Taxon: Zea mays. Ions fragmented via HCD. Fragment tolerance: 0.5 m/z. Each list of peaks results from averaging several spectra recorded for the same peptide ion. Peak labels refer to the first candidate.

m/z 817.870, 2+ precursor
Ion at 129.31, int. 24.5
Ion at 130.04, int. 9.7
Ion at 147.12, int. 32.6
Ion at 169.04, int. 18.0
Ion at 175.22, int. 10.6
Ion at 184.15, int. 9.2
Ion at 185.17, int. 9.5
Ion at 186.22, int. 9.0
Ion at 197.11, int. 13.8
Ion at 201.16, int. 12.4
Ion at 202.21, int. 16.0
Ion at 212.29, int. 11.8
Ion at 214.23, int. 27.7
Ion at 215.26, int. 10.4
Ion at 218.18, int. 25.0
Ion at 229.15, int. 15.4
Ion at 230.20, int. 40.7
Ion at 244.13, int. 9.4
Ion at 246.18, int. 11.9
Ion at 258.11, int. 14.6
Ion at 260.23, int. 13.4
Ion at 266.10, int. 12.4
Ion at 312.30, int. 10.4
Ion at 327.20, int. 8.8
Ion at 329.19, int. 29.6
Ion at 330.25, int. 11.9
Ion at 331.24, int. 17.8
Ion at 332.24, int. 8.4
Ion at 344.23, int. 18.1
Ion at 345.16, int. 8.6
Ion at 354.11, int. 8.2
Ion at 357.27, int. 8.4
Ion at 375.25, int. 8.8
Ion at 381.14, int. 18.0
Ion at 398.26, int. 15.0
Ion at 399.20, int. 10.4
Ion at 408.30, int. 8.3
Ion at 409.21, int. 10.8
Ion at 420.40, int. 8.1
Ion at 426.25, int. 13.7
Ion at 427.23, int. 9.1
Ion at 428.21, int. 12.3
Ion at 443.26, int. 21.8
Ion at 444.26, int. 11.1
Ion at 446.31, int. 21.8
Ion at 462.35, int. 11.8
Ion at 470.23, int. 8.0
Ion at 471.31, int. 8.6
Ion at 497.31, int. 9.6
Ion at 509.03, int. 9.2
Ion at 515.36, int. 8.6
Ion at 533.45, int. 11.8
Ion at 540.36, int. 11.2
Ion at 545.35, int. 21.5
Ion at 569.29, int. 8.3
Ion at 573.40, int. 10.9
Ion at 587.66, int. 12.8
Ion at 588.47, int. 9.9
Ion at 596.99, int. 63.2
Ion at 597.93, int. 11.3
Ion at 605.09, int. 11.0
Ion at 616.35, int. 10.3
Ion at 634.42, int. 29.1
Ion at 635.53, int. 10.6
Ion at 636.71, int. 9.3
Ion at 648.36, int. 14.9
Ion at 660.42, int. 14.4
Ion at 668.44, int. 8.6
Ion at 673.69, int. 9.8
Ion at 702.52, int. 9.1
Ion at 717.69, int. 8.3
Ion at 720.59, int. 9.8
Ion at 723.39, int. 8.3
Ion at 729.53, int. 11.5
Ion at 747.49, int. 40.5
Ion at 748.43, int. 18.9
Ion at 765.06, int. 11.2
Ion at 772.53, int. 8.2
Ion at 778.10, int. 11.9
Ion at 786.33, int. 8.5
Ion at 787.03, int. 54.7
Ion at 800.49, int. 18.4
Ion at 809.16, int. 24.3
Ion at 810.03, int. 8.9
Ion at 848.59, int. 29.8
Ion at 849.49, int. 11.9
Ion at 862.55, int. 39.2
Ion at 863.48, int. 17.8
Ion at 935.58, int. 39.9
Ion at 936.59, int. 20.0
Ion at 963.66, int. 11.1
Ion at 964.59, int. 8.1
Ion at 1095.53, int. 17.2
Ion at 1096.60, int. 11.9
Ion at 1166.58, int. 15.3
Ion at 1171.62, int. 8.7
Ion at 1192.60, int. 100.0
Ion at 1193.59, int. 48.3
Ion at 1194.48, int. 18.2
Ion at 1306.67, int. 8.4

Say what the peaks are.
y1 = 147.12 | y2 = 218.18 | y3 = 331.24 | y4 = 446.31 | y5 = 545.35 | y6 = 660.42 | y7 = 747.49 | y8 = 848.59 | y9 = 935.58 | y10 = 1095.53 | y11 = 1192.60 | y11(2+) = 596.99 | y12 = 1306.67 | b2 = 214.23 | b3 = 329.19 | b4 = 443.26 | b5 = 540.36 | y2-NH3 = 201.16 | b2-NH3 = 197.11 | b4-NH3 = 426.25 | precursor-H2O(2+) = 809.16 | y7 iso1 = 748.43 | y8 iso1 = 849.49 | y9 iso1 = 936.59 | y10 iso1 = 1096.60 | y11 iso1 = 1193.59

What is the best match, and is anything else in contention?
VNDNPC[Carbamidomethyl]STSDVDIAK
Confidence in the match: 99%
Close rivals: none found

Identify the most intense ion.
The signal at m/z 1192.60 corresponds to y11, namely the last 11 residues (PCSTSDVDIAK), charge 1+.

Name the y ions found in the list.
y1, y2, y3, y4, y5, y6, y7, y8, y9, y10, y11 and y12.